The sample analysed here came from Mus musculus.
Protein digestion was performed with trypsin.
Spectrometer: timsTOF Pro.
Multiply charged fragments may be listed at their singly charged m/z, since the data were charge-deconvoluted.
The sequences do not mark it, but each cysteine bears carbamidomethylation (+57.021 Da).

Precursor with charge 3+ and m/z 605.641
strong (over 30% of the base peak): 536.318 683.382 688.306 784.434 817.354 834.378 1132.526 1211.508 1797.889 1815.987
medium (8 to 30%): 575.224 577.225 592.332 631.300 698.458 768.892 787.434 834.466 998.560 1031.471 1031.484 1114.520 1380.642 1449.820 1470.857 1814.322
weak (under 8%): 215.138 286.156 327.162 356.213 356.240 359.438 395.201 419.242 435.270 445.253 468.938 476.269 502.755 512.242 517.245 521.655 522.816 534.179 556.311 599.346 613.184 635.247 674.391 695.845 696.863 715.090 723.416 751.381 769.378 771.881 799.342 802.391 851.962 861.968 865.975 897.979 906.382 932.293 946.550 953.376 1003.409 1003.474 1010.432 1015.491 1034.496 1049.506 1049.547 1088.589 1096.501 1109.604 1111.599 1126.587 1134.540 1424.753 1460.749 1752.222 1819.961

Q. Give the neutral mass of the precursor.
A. Evaluating 3 × (m/z − 1.00728) gives 1813.901 Da.

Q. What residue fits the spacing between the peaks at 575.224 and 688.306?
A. Gap of 113.082 observed, consistent with residue mass 113.084 for leucine or isoleucine (L/I).

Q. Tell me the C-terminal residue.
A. Arginine, i.e. R.

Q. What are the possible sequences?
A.
#1 RCEELEK[hydroxyisobutyryl]TFTFLR (90%)

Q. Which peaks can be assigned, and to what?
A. y3 at 435.270, y4 at 536.318, b4 at 575.224, b9-H2O++ at 631.300, y5 at 683.382, b5 at 688.306, y6 at 784.434, b6-H2O at 799.342, b6 at 817.354, y7 at 998.560, b7 at 1031.484, y8-H2O at 1109.604, b8-H2O at 1114.520, b8 at 1132.526, b10 at 1380.642

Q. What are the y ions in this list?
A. y3, y4, y5, y6 and y7.

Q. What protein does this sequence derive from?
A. V-type proton ATPase subunit a (Tcirg1, Q91W06), residues 57 to 69.

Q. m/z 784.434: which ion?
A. The ion y6 gives the peak at m/z 784.434; it corresponds to the last 6 residues (TFTFLR), charge 1+.